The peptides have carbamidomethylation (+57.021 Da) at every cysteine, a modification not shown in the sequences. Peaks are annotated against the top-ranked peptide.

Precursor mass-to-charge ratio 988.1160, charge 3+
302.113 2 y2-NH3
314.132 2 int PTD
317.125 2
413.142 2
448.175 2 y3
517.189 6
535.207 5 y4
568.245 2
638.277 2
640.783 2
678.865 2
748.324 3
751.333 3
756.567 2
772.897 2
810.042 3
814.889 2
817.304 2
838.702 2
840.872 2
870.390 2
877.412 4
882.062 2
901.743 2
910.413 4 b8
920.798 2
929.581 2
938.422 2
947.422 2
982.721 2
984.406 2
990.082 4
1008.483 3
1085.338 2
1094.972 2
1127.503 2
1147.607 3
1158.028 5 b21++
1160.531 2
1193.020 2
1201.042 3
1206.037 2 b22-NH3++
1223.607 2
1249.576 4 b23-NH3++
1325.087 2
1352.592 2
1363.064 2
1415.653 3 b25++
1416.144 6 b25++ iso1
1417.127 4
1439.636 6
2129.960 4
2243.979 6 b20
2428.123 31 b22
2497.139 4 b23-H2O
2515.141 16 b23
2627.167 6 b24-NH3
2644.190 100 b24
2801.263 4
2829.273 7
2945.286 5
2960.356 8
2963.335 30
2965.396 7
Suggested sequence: YKDSTSLDQSPTDIPVHEDDALSEWN (prob. 35%) / another sequence or form (prob. 65%)
Neutral mass: 2961.326 Da

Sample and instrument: The sample analysed here came from Mus musculus. The sample: material: sperm from caudal epididymis; time: 8 weeks old; multiplexed genotypes: Tmem232 knockout and wild type. Proteins were proteolysed with trypsin. Spectra from timsTOF Pro. The software merged each recognised isotope cluster into one peak at charge 1.